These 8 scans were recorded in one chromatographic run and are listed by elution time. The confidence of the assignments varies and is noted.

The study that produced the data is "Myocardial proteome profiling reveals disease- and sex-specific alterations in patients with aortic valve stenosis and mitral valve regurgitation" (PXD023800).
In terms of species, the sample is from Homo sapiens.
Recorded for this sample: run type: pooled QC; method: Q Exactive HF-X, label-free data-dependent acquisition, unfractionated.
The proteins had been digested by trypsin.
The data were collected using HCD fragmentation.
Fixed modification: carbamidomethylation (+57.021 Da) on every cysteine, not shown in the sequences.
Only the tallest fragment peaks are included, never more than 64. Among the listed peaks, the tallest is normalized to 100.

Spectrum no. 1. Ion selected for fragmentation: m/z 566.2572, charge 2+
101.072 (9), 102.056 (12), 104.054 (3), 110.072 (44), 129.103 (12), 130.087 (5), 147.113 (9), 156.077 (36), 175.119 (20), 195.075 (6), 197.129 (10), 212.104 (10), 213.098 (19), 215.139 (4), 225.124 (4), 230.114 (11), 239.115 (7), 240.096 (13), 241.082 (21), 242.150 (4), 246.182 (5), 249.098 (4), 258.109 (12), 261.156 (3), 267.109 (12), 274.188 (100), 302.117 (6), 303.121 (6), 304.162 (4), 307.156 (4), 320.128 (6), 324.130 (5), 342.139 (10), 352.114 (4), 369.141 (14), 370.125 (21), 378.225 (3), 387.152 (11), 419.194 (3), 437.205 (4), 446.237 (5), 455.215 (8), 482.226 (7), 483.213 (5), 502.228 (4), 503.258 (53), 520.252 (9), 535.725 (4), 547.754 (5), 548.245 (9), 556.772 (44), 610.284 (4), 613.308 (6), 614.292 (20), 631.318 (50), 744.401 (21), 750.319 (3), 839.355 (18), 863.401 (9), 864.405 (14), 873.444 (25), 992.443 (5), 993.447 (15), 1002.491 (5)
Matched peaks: 175.12 [y1]; 304.16 [y2]; 864.41 [y7]; 993.45 [y8]; 267.11 [b2]; 324.13 [b3]; 249.10 [b2-H2O]; 239.12 [a2]; 102.06 [immonium E]; 104.05 [immonium M]; 110.07 [immonium H]
Sequence: HEGMSERER at M+1 (weak, 60%)
Precursor neutral mass: 1130.500 Da (M+1 peak)

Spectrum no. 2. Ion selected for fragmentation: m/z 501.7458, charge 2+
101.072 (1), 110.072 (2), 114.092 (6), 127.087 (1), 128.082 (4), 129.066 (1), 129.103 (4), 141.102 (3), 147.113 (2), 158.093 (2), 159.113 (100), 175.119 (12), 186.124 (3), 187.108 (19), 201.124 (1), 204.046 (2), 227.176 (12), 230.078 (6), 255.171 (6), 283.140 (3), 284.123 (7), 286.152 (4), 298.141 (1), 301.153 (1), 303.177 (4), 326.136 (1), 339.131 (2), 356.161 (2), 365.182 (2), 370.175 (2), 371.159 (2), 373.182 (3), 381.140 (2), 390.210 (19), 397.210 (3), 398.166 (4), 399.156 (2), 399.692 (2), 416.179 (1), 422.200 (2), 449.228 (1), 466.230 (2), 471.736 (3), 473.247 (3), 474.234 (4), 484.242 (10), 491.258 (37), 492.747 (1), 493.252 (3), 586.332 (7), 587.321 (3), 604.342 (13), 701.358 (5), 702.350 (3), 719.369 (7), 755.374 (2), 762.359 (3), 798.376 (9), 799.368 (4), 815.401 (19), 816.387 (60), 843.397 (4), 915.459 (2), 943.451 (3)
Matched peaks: 175.12 [y1]; 303.18 [y2]; 390.21 [y3]; 491.26 [y4]; 604.34 [y5]; 719.37 [y6]; 816.39 [y7]; 915.46 [y8]; 187.11 [b2]; 284.12 [b3]; 399.16 [b4]; 158.09 [y1-NH3]; 286.15 [y2-NH3]; 373.18 [y3-NH3]; 473.25 [y4-H2O]; 474.23 [y4-NH3]; 586.33 [y5-H2O]; 587.32 [y5-NH3]; 701.36 [y6-H2O]; 702.35 [y6-NH3]; 798.38 [y7-H2O]; 399.69 [y7-H2O^2]; 449.23 [y8-H2O^2]; 381.14 [b4-H2O]; 159.11 [a2]; 371.16 [a4]; 492.75 [precursor-H2O^2]; 326.14 [N[Ammonia-loss]DL internal]; 101.07 [immonium Q]
Sequence: SVN[Ammonia-loss]DLTSQR (moderate, 75%)
Precursor neutral mass: 1001.477 Da

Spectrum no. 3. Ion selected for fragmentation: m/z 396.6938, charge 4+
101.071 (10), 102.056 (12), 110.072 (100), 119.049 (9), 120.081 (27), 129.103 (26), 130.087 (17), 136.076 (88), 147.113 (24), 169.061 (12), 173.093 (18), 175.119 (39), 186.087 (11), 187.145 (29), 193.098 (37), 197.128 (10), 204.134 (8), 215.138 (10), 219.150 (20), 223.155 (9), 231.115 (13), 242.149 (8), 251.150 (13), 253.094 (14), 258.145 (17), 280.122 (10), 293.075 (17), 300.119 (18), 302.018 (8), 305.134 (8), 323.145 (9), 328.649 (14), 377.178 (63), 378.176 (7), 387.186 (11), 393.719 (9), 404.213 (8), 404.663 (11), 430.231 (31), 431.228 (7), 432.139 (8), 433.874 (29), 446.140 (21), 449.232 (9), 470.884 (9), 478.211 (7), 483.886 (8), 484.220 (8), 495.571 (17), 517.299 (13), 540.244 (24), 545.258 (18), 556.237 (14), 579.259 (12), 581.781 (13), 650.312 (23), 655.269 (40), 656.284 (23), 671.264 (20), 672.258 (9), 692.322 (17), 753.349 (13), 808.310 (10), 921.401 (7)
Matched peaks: 175.12 [y1]; 540.24 [y4]; 655.27 [y5]; 808.31 [y6]; 404.66 [y6^2]; 921.40 [y7]; 581.78 [y9^2]; 650.31 [y10^2]; 433.87 [y10^3]; 495.57 [y12^3]; 129.10 [a2]; 323.15 [GQH internal]; 101.07 [immonium Q]; 110.07 [immonium H]; 136.08 [immonium Y]
Sequence: VGQHLQLH[Oxidation]DSYDR (moderate, 70%)
Precursor neutral mass: 1582.746 Da

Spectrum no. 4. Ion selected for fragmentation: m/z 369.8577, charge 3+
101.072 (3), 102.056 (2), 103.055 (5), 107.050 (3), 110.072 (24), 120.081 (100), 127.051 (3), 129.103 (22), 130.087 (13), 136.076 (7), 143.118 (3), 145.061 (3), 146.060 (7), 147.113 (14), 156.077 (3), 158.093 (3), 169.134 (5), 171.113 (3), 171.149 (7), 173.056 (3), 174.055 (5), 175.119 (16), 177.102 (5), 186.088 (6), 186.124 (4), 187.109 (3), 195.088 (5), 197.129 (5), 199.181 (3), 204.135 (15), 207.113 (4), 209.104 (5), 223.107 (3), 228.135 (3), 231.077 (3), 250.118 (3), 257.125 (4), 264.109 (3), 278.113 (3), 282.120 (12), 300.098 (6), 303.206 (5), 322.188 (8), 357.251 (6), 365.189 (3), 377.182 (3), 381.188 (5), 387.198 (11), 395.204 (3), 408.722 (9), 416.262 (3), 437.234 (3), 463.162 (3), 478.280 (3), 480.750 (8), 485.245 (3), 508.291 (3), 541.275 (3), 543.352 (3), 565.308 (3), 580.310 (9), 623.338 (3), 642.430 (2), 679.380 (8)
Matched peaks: 147.11 [y1]; 204.14 [y2]; 303.21 [y3]; 580.31 [y5]; 679.38 [y6]; 408.72 [y7^2]; 437.23 [y8^2]; 480.75 [y9^2]; 129.10 [y1-H2O]; 130.09 [y1-NH3]; 186.12 [y2-H2O]; 187.11 [y2-NH3]; 207.11 [a2]; 127.05 [SG-H2O internal]; 145.06 [SG internal]; 195.09 [GH internal]; 250.12 [SW[Trp->Kynurenin]-CO internal]; 264.11 [SGH-H2O internal]; 278.11 [SW[Trp->Kynurenin] internal]; 282.12 [SGH internal]; 377.18 [VSW[Trp->Kynurenin] internal]; 381.19 [SGHV internal]; 110.07 [immonium H]; 120.08 [immonium F]
Sequence: FSGHVSW[Trp->Kynurenin]VGK (strong, 90%)
Chemical formula: C51H74N14O14
Precursor neutral mass: 1106.551 Da

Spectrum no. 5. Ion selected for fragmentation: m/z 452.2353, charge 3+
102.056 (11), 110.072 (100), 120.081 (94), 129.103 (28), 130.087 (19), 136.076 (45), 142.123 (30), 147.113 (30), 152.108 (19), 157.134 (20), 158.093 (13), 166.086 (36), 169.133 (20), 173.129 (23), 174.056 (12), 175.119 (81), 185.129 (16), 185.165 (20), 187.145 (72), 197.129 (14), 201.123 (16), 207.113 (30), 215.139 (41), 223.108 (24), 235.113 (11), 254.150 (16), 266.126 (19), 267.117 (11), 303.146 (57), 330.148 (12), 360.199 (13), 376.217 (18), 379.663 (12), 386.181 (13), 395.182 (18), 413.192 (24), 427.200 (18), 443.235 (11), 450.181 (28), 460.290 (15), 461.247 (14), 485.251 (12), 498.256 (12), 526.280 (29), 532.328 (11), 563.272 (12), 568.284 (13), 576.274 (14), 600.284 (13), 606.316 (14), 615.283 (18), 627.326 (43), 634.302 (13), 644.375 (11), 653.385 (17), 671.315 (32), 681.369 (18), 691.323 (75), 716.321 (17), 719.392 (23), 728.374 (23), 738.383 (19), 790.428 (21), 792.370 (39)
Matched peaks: 175.12 [y1]; 360.20 [y3]; 461.25 [y4]; 615.28 [y6]; 716.32 [y7]; 266.13 [b2]; 413.19 [b3]; 526.28 [b4]; 498.26 [b9^2]; 158.09 [y1-NH3]; 443.24 [y4-H2O]; 395.18 [b3-H2O]; 110.07 [immonium H]; 120.08 [immonium F]
Sequence: HQFLLTGD[Dehydrated]TQGR (weak, 40%); else HQFLLT[Dehydrated]GDTQGR (very weak, 30%)
The fragments leave the site open.
Precursor neutral mass: 1353.684 Da

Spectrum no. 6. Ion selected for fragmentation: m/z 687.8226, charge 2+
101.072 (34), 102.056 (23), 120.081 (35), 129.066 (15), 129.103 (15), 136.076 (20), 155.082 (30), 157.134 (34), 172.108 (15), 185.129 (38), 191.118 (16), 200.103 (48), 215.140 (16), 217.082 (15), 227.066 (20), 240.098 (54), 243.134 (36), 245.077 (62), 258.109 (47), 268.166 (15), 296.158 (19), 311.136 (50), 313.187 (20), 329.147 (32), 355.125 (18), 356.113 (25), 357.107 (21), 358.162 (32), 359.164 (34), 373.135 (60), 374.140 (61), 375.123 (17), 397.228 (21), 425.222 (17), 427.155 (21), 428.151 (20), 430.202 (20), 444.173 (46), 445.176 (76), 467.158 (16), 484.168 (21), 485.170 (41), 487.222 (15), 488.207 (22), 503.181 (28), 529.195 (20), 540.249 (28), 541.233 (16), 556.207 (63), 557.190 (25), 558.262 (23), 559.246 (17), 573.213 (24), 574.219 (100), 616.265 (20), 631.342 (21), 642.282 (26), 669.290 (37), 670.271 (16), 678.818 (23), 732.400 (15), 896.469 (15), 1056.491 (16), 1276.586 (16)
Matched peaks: -
Sequence: unknown
Precursor neutral mass: 1373.631 Da

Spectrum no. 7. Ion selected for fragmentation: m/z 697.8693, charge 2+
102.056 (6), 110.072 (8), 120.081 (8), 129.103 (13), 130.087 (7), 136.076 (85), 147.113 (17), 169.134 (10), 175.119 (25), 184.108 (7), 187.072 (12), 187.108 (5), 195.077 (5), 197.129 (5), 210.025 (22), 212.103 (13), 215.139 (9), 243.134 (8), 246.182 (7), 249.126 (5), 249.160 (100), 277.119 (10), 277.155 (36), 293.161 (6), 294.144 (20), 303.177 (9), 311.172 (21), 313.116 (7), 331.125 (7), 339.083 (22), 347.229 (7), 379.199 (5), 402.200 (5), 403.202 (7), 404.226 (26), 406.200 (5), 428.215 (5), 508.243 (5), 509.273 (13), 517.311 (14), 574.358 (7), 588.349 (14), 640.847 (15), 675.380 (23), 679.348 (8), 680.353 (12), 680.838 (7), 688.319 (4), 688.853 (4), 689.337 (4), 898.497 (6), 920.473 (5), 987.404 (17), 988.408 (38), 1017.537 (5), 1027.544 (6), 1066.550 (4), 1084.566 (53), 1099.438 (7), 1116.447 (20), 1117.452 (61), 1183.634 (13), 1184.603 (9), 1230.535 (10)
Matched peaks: 147.11 [y1]; 246.18 [y2]; 347.23 [y3]; 574.36 [y5]; 898.50 [y8]; 1027.54 [y9]; 1084.57 [y10]; 1183.63 [y11]; 640.85 [y12^2]; 212.10 [b2]; 311.17 [b3]; 129.10 [y1-H2O]; 130.09 [y1-NH3]; 1066.55 [y10-H2O]; 195.08 [b2-NH3]; 293.16 [b3-H2O]; 294.14 [b3-NH3]; 184.11 [a2]; 102.06 [immonium E]
Sequence: NPVGED[Dehydrated]QVNLTVK (moderate, 80%)
Precursor neutral mass: 1393.724 Da

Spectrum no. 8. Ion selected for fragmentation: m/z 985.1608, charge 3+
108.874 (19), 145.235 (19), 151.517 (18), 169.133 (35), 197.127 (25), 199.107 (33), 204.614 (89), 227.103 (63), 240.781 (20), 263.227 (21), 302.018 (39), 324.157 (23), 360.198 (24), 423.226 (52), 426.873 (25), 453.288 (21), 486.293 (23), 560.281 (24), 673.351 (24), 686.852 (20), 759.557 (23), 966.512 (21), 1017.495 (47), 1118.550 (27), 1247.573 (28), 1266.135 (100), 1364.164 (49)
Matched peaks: 360.20 [y3]; 560.28 [y5]; 673.35 [y6]; 1017.50 [y9]; 1118.55 [y10]; 1247.57 [y11]; 1266.14 [y23^2]; 1364.16 [y25^2]; 227.10 [b2]; 324.16 [b3]; 423.23 [b4]; 199.11 [a2]; 169.13 [PV-CO internal]; 197.13 [PV internal]
Sequence: PEPVPVQKPTVTSVCSETSQELAEGQR (strong, 90%)
Chemical formula: C124H205N35O46S
Precursor neutral mass: 2952.461 Da